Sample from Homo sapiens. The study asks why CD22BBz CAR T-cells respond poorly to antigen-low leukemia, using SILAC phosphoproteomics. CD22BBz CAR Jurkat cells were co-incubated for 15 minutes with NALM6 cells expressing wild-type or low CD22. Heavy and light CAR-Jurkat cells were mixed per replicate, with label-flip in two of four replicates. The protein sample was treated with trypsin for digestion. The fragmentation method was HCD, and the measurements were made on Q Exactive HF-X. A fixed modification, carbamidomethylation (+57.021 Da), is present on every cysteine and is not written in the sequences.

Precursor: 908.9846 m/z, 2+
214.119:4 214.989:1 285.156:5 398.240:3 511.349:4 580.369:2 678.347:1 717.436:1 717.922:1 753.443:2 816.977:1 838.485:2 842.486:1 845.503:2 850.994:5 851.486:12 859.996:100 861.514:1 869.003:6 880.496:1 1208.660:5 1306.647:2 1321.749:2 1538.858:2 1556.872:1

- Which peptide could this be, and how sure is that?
  NVALLSQLYHS[+79.9663]PAR[+6.0201]R[+6.0201]
Chance of being right: 99%

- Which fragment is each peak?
  214.119 b2+, 285.156 b3+, 398.240 b4+, 511.349 y4+, 580.369 y5-H3PO4+, 678.347 y5+, 717.436 y6-H3PO4+, 717.922 y12-H3PO4++, 753.443 y13-H3PO4++, 859.996 p-H3PO4++, 880.496 y7-H3PO4+, 1306.647 y10+, 1321.749 y11-H3PO4+, 1538.858 b14-H3PO4+

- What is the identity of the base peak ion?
  m/z 859.996 is due to p-H3PO4++, that is, the whole peptide after loss of phosphoric acid.